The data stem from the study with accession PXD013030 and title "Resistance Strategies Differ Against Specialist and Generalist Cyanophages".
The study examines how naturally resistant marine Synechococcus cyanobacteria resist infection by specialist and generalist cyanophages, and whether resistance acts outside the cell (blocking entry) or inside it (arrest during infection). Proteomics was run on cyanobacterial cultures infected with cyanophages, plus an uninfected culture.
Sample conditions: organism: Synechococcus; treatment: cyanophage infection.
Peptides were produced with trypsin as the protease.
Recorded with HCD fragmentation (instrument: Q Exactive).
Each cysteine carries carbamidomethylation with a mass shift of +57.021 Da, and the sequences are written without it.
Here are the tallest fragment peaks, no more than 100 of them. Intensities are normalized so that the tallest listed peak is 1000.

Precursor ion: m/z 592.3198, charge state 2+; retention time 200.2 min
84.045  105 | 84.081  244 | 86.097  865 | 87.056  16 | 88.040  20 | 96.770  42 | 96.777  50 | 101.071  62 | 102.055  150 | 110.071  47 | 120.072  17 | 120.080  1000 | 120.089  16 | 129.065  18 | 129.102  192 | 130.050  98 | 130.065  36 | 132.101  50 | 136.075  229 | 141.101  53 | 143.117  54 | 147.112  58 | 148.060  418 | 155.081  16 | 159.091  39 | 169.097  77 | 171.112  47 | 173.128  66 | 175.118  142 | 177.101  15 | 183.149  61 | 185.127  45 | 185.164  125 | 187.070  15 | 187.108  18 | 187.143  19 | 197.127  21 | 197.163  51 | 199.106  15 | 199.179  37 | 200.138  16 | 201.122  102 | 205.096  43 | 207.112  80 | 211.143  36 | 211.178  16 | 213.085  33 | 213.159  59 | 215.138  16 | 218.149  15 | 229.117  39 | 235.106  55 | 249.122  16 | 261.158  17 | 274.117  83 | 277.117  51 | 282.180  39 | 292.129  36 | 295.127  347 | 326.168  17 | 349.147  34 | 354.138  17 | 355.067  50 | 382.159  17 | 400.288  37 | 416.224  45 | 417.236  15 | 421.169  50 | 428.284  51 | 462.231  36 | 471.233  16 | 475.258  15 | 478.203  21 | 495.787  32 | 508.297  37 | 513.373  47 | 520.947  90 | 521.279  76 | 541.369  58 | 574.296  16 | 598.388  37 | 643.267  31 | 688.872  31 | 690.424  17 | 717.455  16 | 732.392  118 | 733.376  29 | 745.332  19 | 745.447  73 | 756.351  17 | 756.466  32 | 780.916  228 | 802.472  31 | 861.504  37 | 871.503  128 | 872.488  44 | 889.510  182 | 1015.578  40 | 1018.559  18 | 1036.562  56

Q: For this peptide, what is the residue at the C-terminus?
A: E, glutamate.

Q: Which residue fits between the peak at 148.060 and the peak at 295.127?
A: Gap of 147.067 observed, consistent with residue mass 147.068 for phenylalanine (F).

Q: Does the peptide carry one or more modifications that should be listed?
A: No.

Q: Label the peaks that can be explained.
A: 148.060 is y1, 295.127 is y2, 382.159 is y3, 643.267 is y6, 756.351 is y7, 428.284 is b4, 541.369 is b5, 598.388 is b6, 745.447 is b7, 802.472 is b8, 889.510 is b9, 130.050 is y1-18, 277.117 is y2-18, 421.169 is y4-18, 211.143 is b2-17, 871.503 is b9-18, 872.488 is b9-17, 1018.559 is b10-18, 400.288 is a4, 513.373 is a5, 143.117 is internal-LG-28, 169.097 is internal-VS-18, 171.112 is internal-LG, 173.128 is internal-SI-28, 177.101 is internal-GF-28, 187.108 is internal-VS, 201.122 is internal-SI, 205.096 is internal-GF, 207.112 is internal-SF-28, 235.106 is internal-SF, 274.117 is internal-FGS-18, 292.129 is internal-FGS, 349.147 is internal-GFGS, 84.045 is E-18 immonium, 84.081 is K-17 immonium, 86.097 is L/I immonium, 102.055 is E immonium, 120.080 is F immonium

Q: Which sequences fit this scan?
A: KVSILGFGSFE
Conf.: high

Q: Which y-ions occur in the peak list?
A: y1, y2, y3, y6 and y7.

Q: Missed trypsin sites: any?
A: The missed-cleavage count is 1, with no cut after K1.

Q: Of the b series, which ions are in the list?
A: b4, b5, b6, b7, b8 and b9.